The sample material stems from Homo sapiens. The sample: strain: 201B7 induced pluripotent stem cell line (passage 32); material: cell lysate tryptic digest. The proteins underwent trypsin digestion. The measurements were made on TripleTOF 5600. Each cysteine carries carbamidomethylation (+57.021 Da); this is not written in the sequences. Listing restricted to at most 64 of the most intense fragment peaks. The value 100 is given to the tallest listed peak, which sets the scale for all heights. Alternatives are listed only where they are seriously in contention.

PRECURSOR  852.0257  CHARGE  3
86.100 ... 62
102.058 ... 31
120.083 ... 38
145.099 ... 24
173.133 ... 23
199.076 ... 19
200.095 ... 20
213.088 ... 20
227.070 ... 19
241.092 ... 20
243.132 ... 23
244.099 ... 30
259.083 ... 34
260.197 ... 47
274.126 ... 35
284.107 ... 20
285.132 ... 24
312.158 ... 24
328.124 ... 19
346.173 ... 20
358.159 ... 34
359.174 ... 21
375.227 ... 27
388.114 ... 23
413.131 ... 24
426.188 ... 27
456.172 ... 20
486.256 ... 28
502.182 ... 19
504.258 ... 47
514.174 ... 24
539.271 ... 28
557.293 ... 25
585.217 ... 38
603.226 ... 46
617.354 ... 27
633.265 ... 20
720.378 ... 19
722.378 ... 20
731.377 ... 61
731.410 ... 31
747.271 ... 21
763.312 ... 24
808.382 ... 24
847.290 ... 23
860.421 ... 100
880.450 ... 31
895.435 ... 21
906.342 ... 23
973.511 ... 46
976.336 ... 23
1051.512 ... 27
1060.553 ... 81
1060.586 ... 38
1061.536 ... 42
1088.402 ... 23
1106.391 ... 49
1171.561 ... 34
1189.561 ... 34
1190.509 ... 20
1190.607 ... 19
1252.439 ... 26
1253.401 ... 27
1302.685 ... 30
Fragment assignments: a2 145.099 | y2 260.197 | int(LED) 358.159 | y3 375.227 | b5-H2O 456.172 | y4-H2O 486.256 | y4 504.258 | b6-H2O 585.217 | b6 603.226 | y5 617.354 | b8 847.290 | y7 860.421 | y8 973.511 | b9 976.336 | y9 1060.553 | y10-H2O 1171.561 | b11 1252.439 | y11 1302.685
Shortlist:
- ATEDGEEDEEM[Oxidation]IESIENLEDLK, probability 99%
Molecular formula: C103H164N24O49S
Calculated monoisotopic mass: 2553.0800 Da
Error: -9.7 ppm
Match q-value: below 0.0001
Protein's organism: Homo sapiens
Order not fixed by the main ion series: A1-E6, E7-D8, E10-M11, I12-E13, E16-N17, L21-K22